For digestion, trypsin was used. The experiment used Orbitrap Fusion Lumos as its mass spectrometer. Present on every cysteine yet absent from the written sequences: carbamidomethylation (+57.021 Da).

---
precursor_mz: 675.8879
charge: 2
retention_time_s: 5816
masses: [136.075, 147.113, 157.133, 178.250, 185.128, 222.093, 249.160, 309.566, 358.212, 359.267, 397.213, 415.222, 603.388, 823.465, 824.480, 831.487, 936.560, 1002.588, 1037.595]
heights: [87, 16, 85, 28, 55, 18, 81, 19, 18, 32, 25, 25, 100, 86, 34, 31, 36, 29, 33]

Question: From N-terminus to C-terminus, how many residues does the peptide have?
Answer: The peptide is 12 residues long.

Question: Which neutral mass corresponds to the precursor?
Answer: 1349.761 Da [(m/z − 1.00728) × 2].

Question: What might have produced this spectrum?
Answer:
- AIETLGYPFIVK | confident

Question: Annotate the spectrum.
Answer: 136.075 Y immonium; 147.113 y1; 157.133 a2; 185.128 b2; 358.212 internal PFI; 359.267 y3; 397.213 b4-H2O; 415.222 b4; 603.388 y5; 823.465 y7; 936.560 y8; 1037.595 y9

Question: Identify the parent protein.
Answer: N5-carboxyaminoimidazole ribonucleotide synthase (purK, Q99V32), residues 137 to 148.